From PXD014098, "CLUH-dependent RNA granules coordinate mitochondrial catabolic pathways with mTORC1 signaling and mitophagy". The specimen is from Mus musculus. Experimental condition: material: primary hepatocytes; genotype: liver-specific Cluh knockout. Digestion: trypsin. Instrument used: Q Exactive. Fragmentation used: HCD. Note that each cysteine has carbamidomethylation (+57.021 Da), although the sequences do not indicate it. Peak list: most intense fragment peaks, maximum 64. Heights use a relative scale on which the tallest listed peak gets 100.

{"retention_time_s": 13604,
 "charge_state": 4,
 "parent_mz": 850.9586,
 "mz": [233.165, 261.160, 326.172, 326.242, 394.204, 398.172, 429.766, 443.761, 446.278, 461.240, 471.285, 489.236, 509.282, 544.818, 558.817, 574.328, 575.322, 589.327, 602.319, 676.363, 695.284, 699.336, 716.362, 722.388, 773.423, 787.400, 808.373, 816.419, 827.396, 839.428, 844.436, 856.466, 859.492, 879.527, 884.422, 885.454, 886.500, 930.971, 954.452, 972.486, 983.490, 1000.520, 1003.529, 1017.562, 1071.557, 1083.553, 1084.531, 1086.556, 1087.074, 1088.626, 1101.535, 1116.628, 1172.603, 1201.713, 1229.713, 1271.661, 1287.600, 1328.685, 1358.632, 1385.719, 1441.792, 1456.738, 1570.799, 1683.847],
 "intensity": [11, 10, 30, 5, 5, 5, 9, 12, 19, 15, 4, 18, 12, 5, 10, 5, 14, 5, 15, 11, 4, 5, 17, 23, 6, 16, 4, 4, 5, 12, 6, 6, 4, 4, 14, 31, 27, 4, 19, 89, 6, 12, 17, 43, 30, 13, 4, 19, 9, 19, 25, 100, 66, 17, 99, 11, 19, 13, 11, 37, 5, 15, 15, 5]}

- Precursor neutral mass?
  3399.805 Da, obtained as 4 × (m/z − 1.00728).

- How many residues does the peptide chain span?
  Length: 29 residues.

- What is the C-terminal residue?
  K = lysine.

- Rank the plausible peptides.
  IFLERNIMVIPDLYLNAGGVTVSYFEWLK
Confidence: 99%

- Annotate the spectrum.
  y3 at 446.28 | y4 at 575.32 | y5 at 722.39 | y6 at 885.45 | y7 at 972.49 | y8 at 1071.56 | y9 at 1172.60 | y10 at 1271.66 | y11 at 1328.69 | y12 at 1385.72 | y13 at 1456.74 | y14 at 1570.80 | y19^2 at 1086.56 | b2 at 261.16 | b6 at 773.42 | b7^2 at 443.76 | b8 at 1017.56 | b8^2 at 509.28 | b9 at 1116.63 | b9^2 at 558.82 | b10 at 1229.71 | b12 at 1441.79 | b8-NH3 at 1000.52 | a2 at 233.17 | a9 at 1088.63 | a10 at 1201.71 | int IPD at 326.17 | int SYF at 398.17 | int PDLY at 489.24 | int PDLYL at 602.32 | int PDLYLN at 716.36
Probable second peptide in the scan: VLILGSGGLSIGQAGEFDYSGSQAVK, charge 3, m/z 851.78; its peaks: b3 at 326.24 | y7 at 676.36 | y8 at 839.43 | y9 at 954.45 | y13 at 1358.63